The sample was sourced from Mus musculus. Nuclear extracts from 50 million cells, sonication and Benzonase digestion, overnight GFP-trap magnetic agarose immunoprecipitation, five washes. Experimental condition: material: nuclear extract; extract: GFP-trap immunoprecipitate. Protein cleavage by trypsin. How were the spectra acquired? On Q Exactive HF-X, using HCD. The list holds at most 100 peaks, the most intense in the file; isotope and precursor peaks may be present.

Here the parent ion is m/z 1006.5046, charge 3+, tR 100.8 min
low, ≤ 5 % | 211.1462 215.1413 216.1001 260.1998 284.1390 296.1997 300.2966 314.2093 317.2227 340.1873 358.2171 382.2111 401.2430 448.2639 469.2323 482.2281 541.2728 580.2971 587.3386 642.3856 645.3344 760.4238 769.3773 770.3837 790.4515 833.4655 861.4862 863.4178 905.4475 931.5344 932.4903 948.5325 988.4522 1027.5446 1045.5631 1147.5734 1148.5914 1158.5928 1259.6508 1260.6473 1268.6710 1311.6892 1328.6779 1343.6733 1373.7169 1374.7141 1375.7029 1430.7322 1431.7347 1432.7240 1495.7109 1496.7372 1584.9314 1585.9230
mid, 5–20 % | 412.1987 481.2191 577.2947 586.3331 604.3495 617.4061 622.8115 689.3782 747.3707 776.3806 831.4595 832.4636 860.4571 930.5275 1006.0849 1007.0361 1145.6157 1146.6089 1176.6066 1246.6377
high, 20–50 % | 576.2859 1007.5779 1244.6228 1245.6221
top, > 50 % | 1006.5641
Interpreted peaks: [(576.2859, "y5"), (689.3782, "y6"), (905.4475, "y8"), (1147.5734, "y10"), (1244.6228, "y11"), (622.8115, "y11^2+"), (1430.7322, "y13"), (314.2093, "b3"), (401.2430, "b4"), (932.4903, "b9"), (1045.5631, "b10"), (1176.6066, "b11"), (296.1997, "b3-H2O"), (1027.5446, "b10-H2O"), (1158.5928, "b11-H2O"), (340.1873, "internal PLE"), (412.1987, "internal PWQ"), (469.2323, "internal PLEE"), (645.3344, "internal PGFTEI"), (577.2947, "y5 iso1"), (1245.6221, "y11 iso1"), (1431.7347, "y13 iso1")]
Interpretation: TVISPGFTEIMPWQSVPLEESLPTCQK
Estimated probability: 90%
Alternative assignments: n/a
Chemical formula: C136H213N31O42S2
Mass error: -0.2 ppm
Matched intensity: 31%
Bond coverage: 11 of 26
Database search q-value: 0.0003
Protein match: DNA topoisomerase 3-beta-1 (Top3b, Q9Z321)
Observed mass: 3016.492 Da
Residues whose order the peaks leave open: T1-I3, P5-E9, P12-Q14, S15-V16, L18-E19, E20-S21, P23-K27